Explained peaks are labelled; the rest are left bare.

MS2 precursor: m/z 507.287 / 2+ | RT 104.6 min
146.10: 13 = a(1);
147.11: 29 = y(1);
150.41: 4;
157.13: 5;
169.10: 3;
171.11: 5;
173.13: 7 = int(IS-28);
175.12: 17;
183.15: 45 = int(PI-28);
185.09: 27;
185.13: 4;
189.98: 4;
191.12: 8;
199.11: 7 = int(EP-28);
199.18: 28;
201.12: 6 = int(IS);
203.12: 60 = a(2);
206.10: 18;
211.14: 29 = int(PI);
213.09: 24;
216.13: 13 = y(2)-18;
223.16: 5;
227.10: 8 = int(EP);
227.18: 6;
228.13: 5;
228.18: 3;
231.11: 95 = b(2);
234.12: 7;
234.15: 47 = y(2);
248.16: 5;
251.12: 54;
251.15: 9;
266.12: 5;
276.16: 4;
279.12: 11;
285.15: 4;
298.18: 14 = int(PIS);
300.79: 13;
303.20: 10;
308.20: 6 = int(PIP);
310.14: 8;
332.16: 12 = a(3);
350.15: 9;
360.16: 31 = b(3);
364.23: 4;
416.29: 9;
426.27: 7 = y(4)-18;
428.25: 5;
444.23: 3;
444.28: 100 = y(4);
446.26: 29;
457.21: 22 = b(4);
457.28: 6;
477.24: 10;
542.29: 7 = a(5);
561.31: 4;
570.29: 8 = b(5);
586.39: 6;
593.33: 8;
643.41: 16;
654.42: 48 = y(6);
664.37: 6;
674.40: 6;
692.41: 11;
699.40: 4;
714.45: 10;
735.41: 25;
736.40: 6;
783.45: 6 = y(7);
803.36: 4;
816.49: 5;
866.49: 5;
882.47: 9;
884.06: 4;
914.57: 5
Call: (+26.02)-FGEPIPISK
Estimated confidence: highly likely, 85%
Competing matches: something unlisted [less likely, 15%]
PTMs: an acetaldehyde adduct on the N-terminus | Backbone bonds with an ion: 6 of 8 | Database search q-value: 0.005 | Precursor neutral mass: 1012.559 Da

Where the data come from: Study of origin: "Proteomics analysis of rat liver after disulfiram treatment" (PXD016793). Species: Rattus norvegicus. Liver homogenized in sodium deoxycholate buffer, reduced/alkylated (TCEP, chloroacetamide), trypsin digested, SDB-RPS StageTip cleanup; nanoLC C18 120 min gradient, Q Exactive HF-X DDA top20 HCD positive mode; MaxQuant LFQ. Experimental condition: strain: Sprague-Dawley; material: liver; treatment: disulfiram; dose: 100 mg/kg body weight; medium: standard diet; time: 12 weeks. Digestion was done with trypsin. Fragmentation mode: HCD.